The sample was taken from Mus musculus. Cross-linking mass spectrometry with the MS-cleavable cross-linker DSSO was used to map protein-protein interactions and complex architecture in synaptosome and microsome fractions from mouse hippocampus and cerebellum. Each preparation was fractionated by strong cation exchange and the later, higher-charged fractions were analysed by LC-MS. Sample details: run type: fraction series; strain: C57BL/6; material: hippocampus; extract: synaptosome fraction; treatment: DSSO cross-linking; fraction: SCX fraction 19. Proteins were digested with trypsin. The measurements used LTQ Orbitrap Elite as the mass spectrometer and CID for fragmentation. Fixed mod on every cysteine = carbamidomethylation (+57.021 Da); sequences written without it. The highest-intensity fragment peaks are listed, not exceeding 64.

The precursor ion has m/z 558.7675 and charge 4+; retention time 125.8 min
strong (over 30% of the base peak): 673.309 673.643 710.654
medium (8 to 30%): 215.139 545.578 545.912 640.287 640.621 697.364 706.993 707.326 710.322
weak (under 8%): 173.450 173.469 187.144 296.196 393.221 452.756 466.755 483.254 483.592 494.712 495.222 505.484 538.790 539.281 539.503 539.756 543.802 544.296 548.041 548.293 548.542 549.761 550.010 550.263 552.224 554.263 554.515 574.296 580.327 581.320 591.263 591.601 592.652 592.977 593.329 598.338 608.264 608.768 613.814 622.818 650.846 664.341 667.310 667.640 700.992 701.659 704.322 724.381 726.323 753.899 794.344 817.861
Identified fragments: 608.264 = y4, 794.344 = y5, 494.712 = y7++, 552.224 = y8++, 608.768 = y9++, 817.861 = y13++, 545.578 = y13+++, 591.263 = y14+++, 640.287 = y15+++, 673.309 = y16+++, 706.993 = y17+++, 215.139 = b2, 598.338 = b5, 622.818 = b11++, 296.196 = b3-H2O, 580.327 = b5-H2O, 613.814 = b11-H2O++, 187.144 = a2, 554.263 = precursor-H2O++++, 554.515 = precursor-NH3++++, 545.912 = y13+++ isotope, 591.601 = y14+++ isotope, 640.621 = y15+++ isotope, 673.643 = y16+++ isotope, 707.326 = y17+++ isotope
Peptide candidates: {"LTVFHPSAYLN[Deamidated]GHWLCCR": "98%"}
Formula: C101H146N28O26S2
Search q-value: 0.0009
Source protein: Ras GTPase-activating protein 3 (Rasa3, Q60790)
Measured neutral mass: 2231.041 Da